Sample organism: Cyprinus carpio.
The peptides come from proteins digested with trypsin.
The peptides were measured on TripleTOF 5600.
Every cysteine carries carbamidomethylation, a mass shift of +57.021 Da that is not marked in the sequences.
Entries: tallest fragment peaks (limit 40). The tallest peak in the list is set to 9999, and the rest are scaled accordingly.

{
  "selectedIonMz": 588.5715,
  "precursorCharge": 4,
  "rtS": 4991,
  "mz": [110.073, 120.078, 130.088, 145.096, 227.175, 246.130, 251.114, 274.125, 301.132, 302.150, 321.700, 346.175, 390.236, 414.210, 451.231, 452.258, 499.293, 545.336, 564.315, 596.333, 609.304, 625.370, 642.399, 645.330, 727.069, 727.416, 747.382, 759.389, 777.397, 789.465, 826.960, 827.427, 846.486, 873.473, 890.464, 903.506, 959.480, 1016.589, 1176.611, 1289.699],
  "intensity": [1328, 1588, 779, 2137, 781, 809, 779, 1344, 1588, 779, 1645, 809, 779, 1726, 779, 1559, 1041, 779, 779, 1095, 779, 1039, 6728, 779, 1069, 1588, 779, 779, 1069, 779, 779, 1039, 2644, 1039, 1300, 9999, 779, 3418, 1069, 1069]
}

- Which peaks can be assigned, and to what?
  imm. H = 110.073; imm. F = 120.078; a2 = 145.096; internal-LL = 227.175; internal-LC = 274.125; internal-YH = 301.132; internal-GFP = 302.150; y5(2+) = 321.700; y8(2+) = 452.258; y4 = 545.336; y5-NH3 = 625.370; y5 = 642.399; y18(3+) = 727.069; y6 = 789.465; y14(2+) = 826.960; y7 = 846.486; y8 = 903.506; y9 = 1016.589; y10 = 1176.611; y11 = 1289.699

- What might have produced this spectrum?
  {"TALLYHLSYLCLGGFPKLER": "confident"}

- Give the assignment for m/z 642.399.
  The peak at m/z 642.399 comes from y5, that is, the last 5 residues (PKLER), charge 1+.

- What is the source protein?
  Uncharacterized protein LOC109057295 (LOC109057295, A0A9Q9V1F2), residues 28 to 47; the same sequence is also encoded elsewhere (other genes: 1).

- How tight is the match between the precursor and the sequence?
  That is an error of +2.6 ppm, since the calculated m/z is 588.5700.

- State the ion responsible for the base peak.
  m/z 903.506 is identified as y8, representing the last 8 residues (GGFPKLER), charge 1+.